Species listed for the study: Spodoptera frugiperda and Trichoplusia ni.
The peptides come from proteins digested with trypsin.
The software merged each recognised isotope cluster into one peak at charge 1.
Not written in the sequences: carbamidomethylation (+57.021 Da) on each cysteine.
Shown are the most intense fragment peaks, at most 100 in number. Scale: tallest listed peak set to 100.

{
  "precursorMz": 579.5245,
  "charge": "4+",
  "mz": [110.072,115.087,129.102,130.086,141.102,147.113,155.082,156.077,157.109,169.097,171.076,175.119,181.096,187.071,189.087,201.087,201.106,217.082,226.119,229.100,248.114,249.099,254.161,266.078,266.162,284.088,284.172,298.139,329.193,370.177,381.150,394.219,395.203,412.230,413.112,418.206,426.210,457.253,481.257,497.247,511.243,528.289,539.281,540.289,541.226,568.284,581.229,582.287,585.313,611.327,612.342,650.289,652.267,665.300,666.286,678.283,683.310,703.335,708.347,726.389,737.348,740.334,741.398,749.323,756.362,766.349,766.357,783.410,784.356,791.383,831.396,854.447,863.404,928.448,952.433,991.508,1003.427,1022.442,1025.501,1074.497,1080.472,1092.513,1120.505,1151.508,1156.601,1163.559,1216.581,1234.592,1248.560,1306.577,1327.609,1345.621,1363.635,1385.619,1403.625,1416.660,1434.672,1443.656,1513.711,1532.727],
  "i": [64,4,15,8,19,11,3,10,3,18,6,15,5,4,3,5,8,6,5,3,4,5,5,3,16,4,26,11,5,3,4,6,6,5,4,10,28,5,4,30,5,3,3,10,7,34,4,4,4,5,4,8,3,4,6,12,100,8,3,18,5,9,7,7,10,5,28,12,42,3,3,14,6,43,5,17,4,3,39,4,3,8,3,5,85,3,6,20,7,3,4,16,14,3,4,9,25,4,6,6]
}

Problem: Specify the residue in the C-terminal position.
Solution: Lysine, K.

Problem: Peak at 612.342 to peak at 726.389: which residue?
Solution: Taking the difference yields 114.047, in agreement with asparagine (N), residue mass 114.043.

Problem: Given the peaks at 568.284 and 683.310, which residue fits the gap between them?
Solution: Subtraction gives 115.026, which matches the residue mass of aspartate (D) (115.027).

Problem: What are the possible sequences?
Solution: RPGDAADTPAEAGDHAGNTVQHK (prob. 0.99)

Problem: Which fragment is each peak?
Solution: 110.07 (imm(H)), 129.10 (y1-H2O), 130.09 (y1-NH3), 141.10 (int(PA-CO)), 147.11 (y1), 155.08 (int(PG)), 169.10 (int(PA)), 187.07 (int(DA)), 189.09 (int(DT-CO)), 201.09 (int(AE)), 217.08 (int(DT)), 254.16 (b2), 266.16 (y2-H2O), 284.17 (y2), 298.14 (int(PAE)), 381.15 (int(AGDH)), 394.22 (y3-H2O), 395.20 (y3-NH3), 412.23 (y3), 426.21 (b4), 497.25 (b5), 511.24 (y15+++), 540.29 (a6), 541.23 (int(PAEAGD)), 568.28 (b6), 612.34 (y5), 665.30 (b7-H2O), 666.29 (b7-NH3), 683.31 (b7), 726.39 (y6), 756.36 (a8), 766.35 (b8-H2O), 783.41 (y7), 784.36 (b8), 854.45 (y8), 863.40 (b9-H2O), 991.51 (y9), 1163.56 (y11), 1216.58 (y12-H2O), 1234.59 (y12), 1306.58 (b14-H2O), 1345.62 (y13-H2O), 1363.64 (y13), 1416.66 (y14-H2O), 1434.67 (y14), 1513.71 (y15-H2O)

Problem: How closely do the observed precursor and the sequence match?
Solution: Expected m/z 579.5244; deviation +0.1 ppm.

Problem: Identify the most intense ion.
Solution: m/z 683.310 corresponds to b7, i.e. the first 7 residues (RPGDAAD), charge 1+.